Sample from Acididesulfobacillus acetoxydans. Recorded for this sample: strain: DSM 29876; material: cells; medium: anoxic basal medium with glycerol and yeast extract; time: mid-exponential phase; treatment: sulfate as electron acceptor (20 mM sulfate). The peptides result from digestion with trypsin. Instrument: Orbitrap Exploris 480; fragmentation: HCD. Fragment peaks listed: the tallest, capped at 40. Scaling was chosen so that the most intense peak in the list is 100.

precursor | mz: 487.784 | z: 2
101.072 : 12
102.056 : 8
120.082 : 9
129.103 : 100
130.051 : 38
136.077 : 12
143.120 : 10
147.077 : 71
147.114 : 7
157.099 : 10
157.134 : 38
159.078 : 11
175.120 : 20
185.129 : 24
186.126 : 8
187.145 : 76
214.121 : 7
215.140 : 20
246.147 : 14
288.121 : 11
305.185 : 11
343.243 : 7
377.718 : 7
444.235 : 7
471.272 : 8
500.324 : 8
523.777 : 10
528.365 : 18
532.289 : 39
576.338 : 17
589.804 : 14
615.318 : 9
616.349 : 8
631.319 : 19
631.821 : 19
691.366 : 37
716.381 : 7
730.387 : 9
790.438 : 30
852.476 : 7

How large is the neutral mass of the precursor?
M = (m/z − 1.00728) × 2 = 973.553 Da.

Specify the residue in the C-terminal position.
The residue is lysine (K).

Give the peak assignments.
147.114 (y1), 305.185 (y3), 576.338 (y6), 691.366 (y7), 790.438 (y8), 185.129 (b2), 129.103 (y1-H2O), 186.126 (y2-H2O), 157.134 (a2)

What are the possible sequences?
ALVDGTITGK (99%)

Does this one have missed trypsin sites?
No missed sites.

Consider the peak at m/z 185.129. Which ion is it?
m/z 185.129 is b2: the first 2 residues (AL), charge 1+.

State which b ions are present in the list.
b2.